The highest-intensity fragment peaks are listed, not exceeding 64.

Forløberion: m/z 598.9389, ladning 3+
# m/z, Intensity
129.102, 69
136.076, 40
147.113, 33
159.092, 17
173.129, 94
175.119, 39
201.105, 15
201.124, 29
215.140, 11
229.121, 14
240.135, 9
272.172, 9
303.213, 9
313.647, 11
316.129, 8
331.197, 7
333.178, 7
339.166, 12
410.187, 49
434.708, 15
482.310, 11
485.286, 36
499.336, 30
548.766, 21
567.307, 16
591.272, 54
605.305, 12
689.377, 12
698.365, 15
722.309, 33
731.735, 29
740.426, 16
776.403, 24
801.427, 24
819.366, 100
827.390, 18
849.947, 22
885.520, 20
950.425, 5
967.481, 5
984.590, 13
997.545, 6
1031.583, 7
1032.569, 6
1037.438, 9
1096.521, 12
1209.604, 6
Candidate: LDGSQTGVSMPMSGNGEK (90%)
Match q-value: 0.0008 | Protein: Sal-like protein 4 (Sall4, Q8BX22) | Position in protein: 1026-1043 | Organism: Mus musculus | Measured neutral mass: 1793.795 Da
Fragment assignments:
129.102 y1-H2O
147.113 y1
201.124 a2
229.121 b2
333.178 y3
410.187 y8^2
591.272 y6
722.309 y7
819.366 y8
827.390 b9-H2O
1037.438 y10

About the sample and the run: The analysed material came from Mus musculus. Recorded for this sample: material: nuclear extract; extract: GFP-trap immunoprecipitate. The digest was prepared with trypsin. Instrument = Q Exactive HF-X; fragmentation = HCD.